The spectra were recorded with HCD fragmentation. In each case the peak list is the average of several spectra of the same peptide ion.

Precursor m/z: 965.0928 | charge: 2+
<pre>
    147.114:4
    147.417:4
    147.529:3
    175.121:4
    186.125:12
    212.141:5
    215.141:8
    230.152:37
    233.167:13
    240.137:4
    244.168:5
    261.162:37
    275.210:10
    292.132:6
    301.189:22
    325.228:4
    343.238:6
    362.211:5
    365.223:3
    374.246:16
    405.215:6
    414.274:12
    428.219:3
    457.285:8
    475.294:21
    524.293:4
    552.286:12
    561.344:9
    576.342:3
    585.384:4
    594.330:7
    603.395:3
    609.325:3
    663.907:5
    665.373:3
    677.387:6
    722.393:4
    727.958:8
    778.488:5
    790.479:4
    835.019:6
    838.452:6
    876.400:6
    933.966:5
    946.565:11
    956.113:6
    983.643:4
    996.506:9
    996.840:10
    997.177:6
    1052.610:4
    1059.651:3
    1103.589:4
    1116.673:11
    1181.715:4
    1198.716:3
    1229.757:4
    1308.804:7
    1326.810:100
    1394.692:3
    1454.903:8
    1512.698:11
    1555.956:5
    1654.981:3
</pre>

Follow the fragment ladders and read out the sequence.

Neutral mass 1928.171 Da (precursor m/z 965.0928, 2+).

The y ladder begins at 19.018 (water plus a proton) and is read from the C-terminus:
y1 147.114: +128.096 = K
y2 275.210: +128.096 = K
y ion 576.342: +301.132 = residues not identified by this step
y ion 677.387: +101.045 = T
y ion 790.479: +113.092 = L/I
y ion 946.565: +156.086 = possibly R, or G + V
y ion 1059.651: +113.086 = L/I
y ion 1116.673: +57.022 = G
y ion 1229.757: +113.084 = L/I
y ion 1326.810: +97.053 = P
y ion 1555.956: +229.146 = possibly K + T
MH+ minus the last y ion: 373.22 = residues not identified by this step

The b ladder begins at 1.007 (a proton) and is read from the N-terminus:
b2 261.162: +260.155 = possibly F + L/I
b3 374.246: +113.084 = L/I
b4 475.294: +101.048 = T
b5 603.395: +128.101 = K
b ion 983.643: +380.248 = residues not identified by this step
b ion 1454.903: +471.260 = residues not identified by this step
b ion 1654.981: +200.078 = possibly A + E, or C + P
Final b -> MH+ less water: 256.19 = perhaps K + K

Joining the ladders at b 1454.903 and y 576.342: 101.06 = T

That gives [260.155]LTKPLGL[156.086]LTT[200.078]KK; these steps do not settle the rest. Each L may be isoleucine.

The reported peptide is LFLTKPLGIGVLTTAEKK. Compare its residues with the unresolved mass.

Gap 260.155 -> LF (260.152)
Gap 156.086 -> GV (156.090)
Gap 200.078 -> AE (200.080)
Whole peptide: calculated 1928.171 Da, measured 1928.171.

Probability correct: 0.99
Annotation:
mz,ion
147.114,y1
275.210,y2
576.342,y5
677.387,y6
790.479,y7
946.565,y9
1059.651,y10
1116.673,y11
1229.757,y12
1326.810,y13
663.907,y13++
1555.956,y15
778.488,y15++
835.019,y16++
261.162,b2
374.246,b3
475.294,b4
603.395,b5
983.643,b9
1454.903,b14
727.958,b14++
1654.981,b16
1308.804,y13-H2O
457.285,b4-H2O
585.384,b5-H2O
233.167,a2
212.141,internal-TK-H2O
215.141,internal-LT
230.152,internal-TK
325.228,internal-LTK-H2O
343.238,internal-LTK
362.211,internal-FLT